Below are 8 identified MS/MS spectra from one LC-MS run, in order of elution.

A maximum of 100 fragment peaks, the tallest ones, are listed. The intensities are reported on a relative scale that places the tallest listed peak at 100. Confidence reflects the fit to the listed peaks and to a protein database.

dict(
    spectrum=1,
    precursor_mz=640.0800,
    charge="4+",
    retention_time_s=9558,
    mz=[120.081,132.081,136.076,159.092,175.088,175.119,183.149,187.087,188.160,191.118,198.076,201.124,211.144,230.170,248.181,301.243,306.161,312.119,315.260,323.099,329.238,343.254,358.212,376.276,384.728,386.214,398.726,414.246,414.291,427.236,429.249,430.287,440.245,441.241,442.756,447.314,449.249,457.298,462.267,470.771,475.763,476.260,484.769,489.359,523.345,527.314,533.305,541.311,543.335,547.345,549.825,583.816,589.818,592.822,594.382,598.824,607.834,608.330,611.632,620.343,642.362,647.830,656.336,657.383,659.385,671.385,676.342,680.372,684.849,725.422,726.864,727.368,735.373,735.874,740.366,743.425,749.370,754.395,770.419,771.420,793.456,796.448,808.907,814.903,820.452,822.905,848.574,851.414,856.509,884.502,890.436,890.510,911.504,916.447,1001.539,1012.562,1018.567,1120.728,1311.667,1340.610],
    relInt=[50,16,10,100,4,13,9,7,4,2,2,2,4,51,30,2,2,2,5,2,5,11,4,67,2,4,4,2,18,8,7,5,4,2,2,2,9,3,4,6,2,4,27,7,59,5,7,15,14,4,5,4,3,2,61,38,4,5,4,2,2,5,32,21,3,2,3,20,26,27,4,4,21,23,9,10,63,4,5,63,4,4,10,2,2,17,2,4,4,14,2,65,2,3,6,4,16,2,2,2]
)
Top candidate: (tmt)-RLC(cam)HTALDDGEFWMAFK(tmt) via the M+2 peak [99%]
Matched intensity: 54% | Taxon: Homo sapiens | Precursor neutral mass: 2556.291 Da (M+2 peak)
Annotation:
- 120.081: imm(F)
- 159.092: imm(W)
- 230.170: cleaved tag
- 376.276: y1
- 398.726: b4²⁺
- 440.245: b5-H2O²⁺
- 449.249: b5²⁺
- 475.763: b6-H2O²⁺
- 476.260: b6-NH3²⁺
- 484.769: b6²⁺
- 523.345: y2
- 541.311: b7²⁺
- 589.818: b8-H2O²⁺
- 594.382: y3
- 598.824: b8²⁺
- 642.362: b3-NH3
- 647.830: b9-NH3²⁺
- 656.336: b9²⁺
- 659.385: b3
- 676.342: b10-NH3²⁺
- 684.849: b10²⁺
- 725.422: y4
- 740.366: b11-H2O²⁺
- 749.370: b11²⁺
- 796.448: b4
- 822.905: b12²⁺
- 911.504: y5
- 1311.667: b9

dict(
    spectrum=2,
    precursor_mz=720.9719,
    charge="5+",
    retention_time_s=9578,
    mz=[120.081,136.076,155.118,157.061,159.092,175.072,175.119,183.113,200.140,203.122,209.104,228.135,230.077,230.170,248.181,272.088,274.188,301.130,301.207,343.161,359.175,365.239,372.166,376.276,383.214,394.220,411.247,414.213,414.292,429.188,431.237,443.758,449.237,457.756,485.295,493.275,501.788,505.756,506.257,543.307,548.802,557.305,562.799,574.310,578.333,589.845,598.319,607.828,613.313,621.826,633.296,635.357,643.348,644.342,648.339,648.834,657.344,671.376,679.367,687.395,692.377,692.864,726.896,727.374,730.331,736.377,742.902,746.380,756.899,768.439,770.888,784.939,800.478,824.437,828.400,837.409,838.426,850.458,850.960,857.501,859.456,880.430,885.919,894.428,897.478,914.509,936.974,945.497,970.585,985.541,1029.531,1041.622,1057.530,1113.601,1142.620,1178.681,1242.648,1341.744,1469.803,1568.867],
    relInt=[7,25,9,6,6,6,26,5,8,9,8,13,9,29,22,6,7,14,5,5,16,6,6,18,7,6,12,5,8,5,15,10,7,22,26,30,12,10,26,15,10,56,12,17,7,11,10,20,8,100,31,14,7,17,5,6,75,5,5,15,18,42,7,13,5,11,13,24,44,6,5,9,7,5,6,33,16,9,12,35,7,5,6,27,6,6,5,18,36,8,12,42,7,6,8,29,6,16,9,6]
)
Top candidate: (tmt)-RWVNEAQEAASSDNIMVQYHALGLLYHVR via the M+1 peak [98%]
Matched intensity: 64% | Taxon: Homo sapiens | Precursor neutral mass: 3599.823 Da (M+1 peak)
Annotation:
- 136.076: imm(Y)
- 157.061: internal SS-H2O
- 159.092: imm(W)
- 175.072: internal SS
- 175.119: y1
- 200.140: internal NI-CO
- 209.104: internal HA
- 228.135: internal NI
- 230.077: internal DN
- 230.170: cleaved tag
- 274.188: y2
- 301.130: internal YH
- 343.161: internal VNE
- 359.175: internal NIM
- 372.166: internal YHA
- 394.220: y3-NH3
- 411.247: y3
- 414.213: internal LYH
- 429.188: internal QYH
- 457.756: b5²⁺
- 493.275: b6²⁺
- 557.305: b7²⁺
- 574.310: y4
- 589.845: y10²⁺
- 613.313: b8-NH3²⁺
- 621.826: b8²⁺
- 648.339: b9-H2O²⁺
- 648.834: b9-NH3²⁺
- 657.344: b9²⁺
- 671.376: y11²⁺
- 687.395: y5
- 692.864: b10²⁺
- 726.896: y12-NH3²⁺
- 727.374: b11-H2O²⁺
- 736.377: b11²⁺
- 768.439: b4-NH3
- 770.888: b12-H2O²⁺
- 784.939: y13²⁺
- 800.478: y6
- 828.400: b13-H2O²⁺
- 837.409: b13²⁺
- 850.458: y14²⁺
- 850.960: y14²⁺ isotope
- 857.501: y7
- 885.919: b14-NH3²⁺
- 894.428: b14²⁺
- 897.478: b5-NH3
- 914.509: b5
- 970.585: y8
- 985.541: b6
- 1041.622: y9
- 1113.601: b7
- 1178.681: y10
- 1242.648: b8
- 1341.744: y11
- 1469.803: y12
- 1568.867: y13

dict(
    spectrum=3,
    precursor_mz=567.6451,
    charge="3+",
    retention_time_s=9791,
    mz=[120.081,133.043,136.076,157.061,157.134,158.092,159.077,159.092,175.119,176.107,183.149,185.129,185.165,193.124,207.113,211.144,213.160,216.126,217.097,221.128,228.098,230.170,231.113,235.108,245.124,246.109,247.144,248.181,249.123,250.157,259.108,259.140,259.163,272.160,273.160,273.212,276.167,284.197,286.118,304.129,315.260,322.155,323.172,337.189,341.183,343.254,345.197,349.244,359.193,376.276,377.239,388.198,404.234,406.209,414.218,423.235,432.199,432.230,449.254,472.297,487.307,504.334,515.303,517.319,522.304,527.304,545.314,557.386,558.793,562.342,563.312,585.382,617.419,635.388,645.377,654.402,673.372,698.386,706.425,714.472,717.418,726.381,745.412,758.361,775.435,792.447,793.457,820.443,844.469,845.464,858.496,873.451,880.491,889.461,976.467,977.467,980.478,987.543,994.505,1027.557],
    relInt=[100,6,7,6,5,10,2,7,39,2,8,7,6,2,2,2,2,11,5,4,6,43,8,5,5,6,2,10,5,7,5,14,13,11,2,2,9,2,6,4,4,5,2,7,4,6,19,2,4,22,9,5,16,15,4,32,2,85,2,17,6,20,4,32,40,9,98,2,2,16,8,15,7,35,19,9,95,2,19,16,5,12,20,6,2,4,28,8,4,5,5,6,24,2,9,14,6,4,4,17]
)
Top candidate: (tmt)-DSIQFSSALVFTR via the M+1 peak [99%]
Matched intensity: 69% | Taxon: Homo sapiens | Precursor neutral mass: 1699.913 Da (M+1 peak)
Annotation:
- 120.081: imm(F)
- 157.134: internal AL-CO
- 158.092: y1-NH3
- 159.077: internal SA
- 175.119: y1
- 185.129: internal AL
- 185.165: internal LV-CO
- 207.113: internal FS-CO
- 213.160: internal LV
- 217.097: internal FS-H2O
- 221.128: internal FT-CO
- 228.098: internal SSA-H2O
- 230.170: cleaved tag
- 231.113: internal FT-H2O
- 235.108: internal FS
- 246.109: internal SSA
- 247.144: internal VF
- 249.123: internal FT
- 259.140: y2-NH3
- 272.160: internal SAL
- 276.167: y2
- 284.197: internal ALV
- 345.197: b1
- 359.193: internal SSAL
- 404.234: a2
- 406.209: y3-NH3
- 414.218: b2-H2O
- 423.235: y3
- 432.230: b2
- 517.319: a3
- 522.304: y4
- 527.304: b3-H2O
- 545.314: b3
- 635.388: y5
- 645.377: a4
- 673.372: b4
- 706.425: y6
- 792.447: a5
- 793.457: y7
- 820.443: b5
- 880.491: y8
- 889.461: b6-H2O
- 994.505: b7
- 1027.557: y9

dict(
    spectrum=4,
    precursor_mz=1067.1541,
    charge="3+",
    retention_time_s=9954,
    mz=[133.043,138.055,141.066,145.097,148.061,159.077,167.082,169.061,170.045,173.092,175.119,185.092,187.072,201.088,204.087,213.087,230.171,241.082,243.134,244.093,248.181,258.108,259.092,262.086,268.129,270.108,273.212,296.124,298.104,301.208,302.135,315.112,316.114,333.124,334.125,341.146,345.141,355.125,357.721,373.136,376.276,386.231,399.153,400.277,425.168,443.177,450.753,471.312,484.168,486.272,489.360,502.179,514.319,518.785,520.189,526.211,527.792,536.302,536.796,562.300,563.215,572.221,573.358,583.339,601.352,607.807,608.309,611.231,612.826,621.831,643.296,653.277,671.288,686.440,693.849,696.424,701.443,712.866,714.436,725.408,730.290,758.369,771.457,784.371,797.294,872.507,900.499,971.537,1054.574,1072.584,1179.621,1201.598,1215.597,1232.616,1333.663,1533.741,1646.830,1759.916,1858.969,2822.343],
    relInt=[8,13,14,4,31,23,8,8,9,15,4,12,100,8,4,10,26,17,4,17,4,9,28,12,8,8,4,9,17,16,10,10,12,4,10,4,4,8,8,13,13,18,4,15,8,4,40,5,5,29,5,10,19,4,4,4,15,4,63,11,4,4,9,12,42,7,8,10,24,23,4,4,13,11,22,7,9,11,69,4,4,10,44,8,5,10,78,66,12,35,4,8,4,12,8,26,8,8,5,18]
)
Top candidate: (tmt)-AVNSLGEATC(cam)TAELIVETM(ox)EEGEGEGEE [99%]
Mass error: +4.2 ppm | Matched intensity: 48% | Taxon: Homo sapiens | Precursor neutral mass: 3198.440 Da
Annotation:
- 133.043: imm(C(cam))
- 148.061: y1
- 230.171: cleaved tag
- 244.093: internal GEG
- 258.108: internal GEA
- 259.092: y2-H2O
- 273.212: a1
- 301.208: b1
- 302.135: internal EAT
- 315.112: internal ATC(cam)-H2O
- 316.114: y3-H2O
- 333.124: internal ATC(cam)
- 334.125: y3
- 373.136: internal EGEG
- 400.277: b2
- 502.179: y5-H2O
- 514.319: b3
- 520.189: y5
- 573.358: a4
- 583.339: b4-H2O
- 601.352: b4
- 686.440: a5
- 696.424: b5-H2O
- 714.436: b5
- 771.457: b6
- 872.507: a7
- 900.499: b7
- 971.537: b8
- 1054.574: b9-H2O
- 1072.584: b9
- 1215.597: b10-NH3
- 1232.616: b10
- 1333.663: b11
- 1533.741: b13
- 1646.830: b14
- 1759.916: b15
- 1858.969: b16

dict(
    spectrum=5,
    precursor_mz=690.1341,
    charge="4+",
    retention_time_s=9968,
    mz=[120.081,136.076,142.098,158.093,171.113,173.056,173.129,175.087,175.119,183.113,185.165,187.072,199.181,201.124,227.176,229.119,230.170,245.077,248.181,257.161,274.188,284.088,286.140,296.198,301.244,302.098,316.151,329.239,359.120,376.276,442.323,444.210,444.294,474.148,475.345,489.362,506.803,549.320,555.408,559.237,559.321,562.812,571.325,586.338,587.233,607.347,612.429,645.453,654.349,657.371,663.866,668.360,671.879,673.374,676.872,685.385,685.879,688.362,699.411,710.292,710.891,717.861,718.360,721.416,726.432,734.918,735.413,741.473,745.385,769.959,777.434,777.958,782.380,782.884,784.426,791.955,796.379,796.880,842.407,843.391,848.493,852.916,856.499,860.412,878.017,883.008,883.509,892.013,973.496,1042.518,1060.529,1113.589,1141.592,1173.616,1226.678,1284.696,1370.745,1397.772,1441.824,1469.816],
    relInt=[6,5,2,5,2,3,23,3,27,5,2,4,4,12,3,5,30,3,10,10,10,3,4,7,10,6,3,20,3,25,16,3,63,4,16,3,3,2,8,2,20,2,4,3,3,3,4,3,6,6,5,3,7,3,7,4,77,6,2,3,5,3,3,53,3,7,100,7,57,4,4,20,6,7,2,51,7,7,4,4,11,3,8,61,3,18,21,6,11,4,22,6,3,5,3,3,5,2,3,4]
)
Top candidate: (tmt)-VILGEDREATGVLLSIDGEDGIVR via the M+2 peak [99%]
Matched intensity: 74% | Taxon: Homo sapiens | Precursor neutral mass: 2756.507 Da (M+2 peak)
Annotation:
- 158.093: y1-NH3
- 171.113: internal LG
- 173.056: internal DG
- 173.129: internal LS-CO
- 175.119: y1
- 183.113: internal LS-H2O
- 187.072: internal GE
- 199.181: internal IL-CO
- 201.124: internal LS
- 227.176: internal IL
- 229.119: internal ID
- 230.170: cleaved tag
- 245.077: internal ED
- 257.161: y2-NH3
- 274.188: y2
- 284.088: internal GED-H2O
- 286.140: internal IDG
- 301.244: a1
- 302.098: internal GED
- 316.151: internal SID
- 329.239: b1
- 359.120: internal GEDG
- 442.323: b2
- 444.294: y4
- 506.803: b7²⁺
- 555.408: b3
- 559.321: y5
- 562.812: b8-NH3²⁺
- 571.325: b8²⁺
- 612.429: b4
- 657.371: b10²⁺
- 676.872: b11-H2O²⁺
- 685.879: b11²⁺
- 688.362: y6
- 735.413: b12²⁺
- 741.473: b5
- 745.385: y7
- 791.955: b13²⁺
- 842.407: y8-H2O
- 843.391: y8-NH3
- 848.493: b14²⁺
- 856.499: b6
- 860.412: y8
- 883.008: b15-H2O²⁺
- 883.509: b15-H2O²⁺ isotope
- 892.013: b15²⁺
- 973.496: y9
- 1042.518: y10-H2O
- 1060.529: y10
- 1173.616: y11
- 1370.745: b11
- 1441.824: a12
- 1469.816: b12

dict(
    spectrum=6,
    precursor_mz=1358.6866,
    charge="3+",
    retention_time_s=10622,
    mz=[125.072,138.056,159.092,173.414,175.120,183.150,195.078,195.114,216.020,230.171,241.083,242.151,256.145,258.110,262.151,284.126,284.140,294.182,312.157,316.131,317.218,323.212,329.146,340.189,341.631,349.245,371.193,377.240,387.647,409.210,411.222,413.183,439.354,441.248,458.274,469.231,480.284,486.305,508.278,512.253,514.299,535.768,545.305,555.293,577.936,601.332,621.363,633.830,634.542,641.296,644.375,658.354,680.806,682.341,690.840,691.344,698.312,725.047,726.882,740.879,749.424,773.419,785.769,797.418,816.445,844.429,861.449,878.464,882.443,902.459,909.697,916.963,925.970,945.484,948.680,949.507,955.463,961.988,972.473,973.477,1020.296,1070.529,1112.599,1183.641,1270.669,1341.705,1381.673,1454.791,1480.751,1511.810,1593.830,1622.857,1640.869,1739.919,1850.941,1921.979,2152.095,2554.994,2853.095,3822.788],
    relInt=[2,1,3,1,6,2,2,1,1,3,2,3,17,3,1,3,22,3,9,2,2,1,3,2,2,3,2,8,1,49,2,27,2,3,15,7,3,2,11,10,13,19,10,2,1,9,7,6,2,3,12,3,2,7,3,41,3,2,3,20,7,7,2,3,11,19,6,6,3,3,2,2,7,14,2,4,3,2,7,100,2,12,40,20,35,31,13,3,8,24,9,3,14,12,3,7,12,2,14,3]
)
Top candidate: (tmt)-FHSGWEPPVDVLQEAPWEVEGLASAPIEEVSPVSR via the M+1 peak [99%]
Matched intensity: 88% | Taxon: Homo sapiens | Precursor neutral mass: 4073.038 Da (M+1 peak)
Annotation:
- 159.092: imm(W)
- 175.120: y1
- 195.114: internal PP
- 230.171: cleaved tag
- 242.151: internal LQ
- 256.145: internal PW-CO
- 258.110: internal QE
- 262.151: y2
- 284.140: internal PW
- 294.182: internal PPV
- 312.157: internal PVD
- 316.131: internal WE
- 329.146: internal QEA
- 340.189: internal PIE
- 349.245: a1
- 371.193: internal LQE
- 377.240: b1
- 409.210: internal PPVD
- 411.222: internal PVDV
- 413.183: internal WEP
- 441.248: y4-NH3
- 458.274: y4
- 469.231: internal PIEE
- 486.305: a2
- 508.278: y9²⁺
- 512.253: internal PWEV
- 514.299: b2
- 535.768: b7²⁺
- 545.305: y5
- 601.332: b3
- 621.363: internal PPVDVL
- 633.830: b9²⁺
- 641.296: internal PWEVE
- 644.375: y6
- 658.354: b4
- 682.341: b10-H2O²⁺
- 691.344: b10²⁺
- 698.312: internal PWEVEG
- 740.879: b11²⁺
- 773.419: y7
- 797.418: b12²⁺
- 844.429: b5
- 861.449: b13²⁺
- 902.459: y8
- 916.963: b14-H2O²⁺
- 925.970: b14²⁺
- 945.484: a6
- 955.463: b6-H2O
- 973.477: b6
- 1070.529: b7
- 1112.599: y10
- 1183.641: y11
- 1270.669: y12
- 1341.705: y13
- 1381.673: b10
- 1454.791: y14
- 1480.751: b11
- 1511.810: y15
- 1593.830: b12
- 1622.857: y16-H2O
- 1640.869: y16
- 1739.919: y17
- 1850.941: b14
- 1921.979: b15
- 2152.095: y20

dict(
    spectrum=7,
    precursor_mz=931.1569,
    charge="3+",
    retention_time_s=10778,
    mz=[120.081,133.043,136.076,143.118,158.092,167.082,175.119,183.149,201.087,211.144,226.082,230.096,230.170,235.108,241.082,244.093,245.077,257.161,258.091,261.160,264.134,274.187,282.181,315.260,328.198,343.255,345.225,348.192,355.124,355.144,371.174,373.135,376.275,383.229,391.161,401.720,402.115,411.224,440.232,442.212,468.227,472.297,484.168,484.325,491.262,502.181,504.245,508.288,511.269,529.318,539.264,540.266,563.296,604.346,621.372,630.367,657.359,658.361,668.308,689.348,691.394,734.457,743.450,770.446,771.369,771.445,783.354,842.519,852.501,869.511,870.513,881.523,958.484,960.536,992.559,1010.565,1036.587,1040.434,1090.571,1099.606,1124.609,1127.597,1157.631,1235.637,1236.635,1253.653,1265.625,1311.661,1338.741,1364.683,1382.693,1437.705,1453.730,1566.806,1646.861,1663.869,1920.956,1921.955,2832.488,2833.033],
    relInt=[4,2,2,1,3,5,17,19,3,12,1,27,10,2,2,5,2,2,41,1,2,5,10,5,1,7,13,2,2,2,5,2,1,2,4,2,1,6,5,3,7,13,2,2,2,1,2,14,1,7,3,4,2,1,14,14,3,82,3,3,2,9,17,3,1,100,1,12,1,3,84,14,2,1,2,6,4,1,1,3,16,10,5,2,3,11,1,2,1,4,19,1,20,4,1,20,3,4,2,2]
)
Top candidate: (tmt)-LEGELVPC(cam)PLAEENEFILYAVR via the M+1 peak [99%]
Matched intensity: 91% | Taxon: Homo sapiens | Precursor neutral mass: 2790.449 Da (M+1 peak)
Annotation:
- 120.081: imm(F)
- 133.043: imm(C(cam))
- 136.076: imm(Y)
- 158.092: y1-NH3
- 175.119: y1
- 183.149: internal PL-CO
- 201.087: internal AE
- 211.144: internal PL
- 226.082: internal EN-H2O
- 230.096: internal PC(cam)-CO
- 230.170: cleaved tag
- 235.108: internal YA
- 244.093: internal EN
- 257.161: y2-NH3
- 258.091: internal PC(cam)
- 261.160: internal FI
- 274.187: y2
- 282.181: internal PLA
- 315.260: a1
- 328.198: y3-NH3
- 343.255: b1
- 345.225: y3
- 348.192: internal LYA
- 355.124: internal EEN-H2O
- 355.144: internal PC(cam)P
- 371.174: internal C(cam)PL
- 373.135: internal EEN
- 391.161: internal NEF
- 411.224: internal PLAE
- 442.212: internal C(cam)PLA
- 468.227: internal PC(cam)PL
- 472.297: b2
- 491.262: y4-NH3
- 502.181: internal EENE
- 504.245: internal NEFI
- 508.288: y4
- 529.318: b3
- 539.264: internal PC(cam)PLA
- 540.266: internal PLAEE
- 604.346: y5-NH3
- 621.372: y5
- 630.367: a4
- 658.361: b4
- 668.308: internal PC(cam)PLAE
- 734.457: y6
- 743.450: a5
- 771.445: b5
- 842.519: a6
- 852.501: b6-H2O
- 870.513: b6
- 881.523: y7
- 992.559: y8-H2O
- 1010.565: y8
- 1099.606: a8
- 1124.609: y9
- 1127.597: b8
- 1235.637: y10-H2O
- 1236.635: y10-NH3
- 1253.653: y10
- 1364.683: y11-H2O
- 1382.693: y11
- 1453.730: y12
- 1566.806: y13
- 1663.869: y14
- 1920.956: y16
- 1921.955: y16 isotope

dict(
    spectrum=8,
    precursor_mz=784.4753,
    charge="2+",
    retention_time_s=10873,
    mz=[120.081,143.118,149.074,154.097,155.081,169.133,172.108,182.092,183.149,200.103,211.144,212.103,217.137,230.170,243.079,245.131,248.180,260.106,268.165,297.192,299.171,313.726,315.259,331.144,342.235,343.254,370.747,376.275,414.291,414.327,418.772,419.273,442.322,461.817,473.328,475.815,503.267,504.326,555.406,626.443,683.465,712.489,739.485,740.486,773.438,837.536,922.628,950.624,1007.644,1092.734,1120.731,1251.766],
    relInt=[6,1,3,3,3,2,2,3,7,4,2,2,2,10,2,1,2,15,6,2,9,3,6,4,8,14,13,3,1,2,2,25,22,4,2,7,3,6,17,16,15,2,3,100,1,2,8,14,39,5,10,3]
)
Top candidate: (tmt)-LVLAGGPLGLMQAV [99%]
Mass error: -0.6 ppm | Matched intensity: 77% | Taxon: Homo sapiens | Precursor neutral mass: 1566.936 Da
Annotation:
- 155.081: internal GP
- 172.108: internal QA-CO
- 183.149: internal PL-CO
- 200.103: internal QA
- 211.144: internal PL
- 212.103: internal GGP
- 217.137: internal LM-CO
- 230.170: cleaved tag
- 245.131: internal LM
- 260.106: internal MQ
- 268.165: internal GPL
- 299.171: y3-H2O
- 315.259: a1
- 331.144: internal MQA
- 343.254: b1
- 414.327: a2
- 442.322: b2
- 555.406: b3
- 626.443: b4
- 683.465: b5
- 712.489: a6
- 740.486: b6
- 837.536: b7
- 922.628: a8
- 950.624: b8
- 1007.644: b9
- 1092.734: a10
- 1120.731: b10
- 1251.766: b11

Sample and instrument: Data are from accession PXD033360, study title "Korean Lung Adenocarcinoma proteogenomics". Sample organism: Homo sapiens. Sample details: material: lung tissue; clinical group: never-smoker lung adenocarcinoma without EGFR or ALK alteration; extract: tryptic peptides, high-pH reversed-phase fraction, global proteome; fraction: 8. The peptides result from digestion with trypsin. Instrument: Q Exactive; fragmentation: HCD.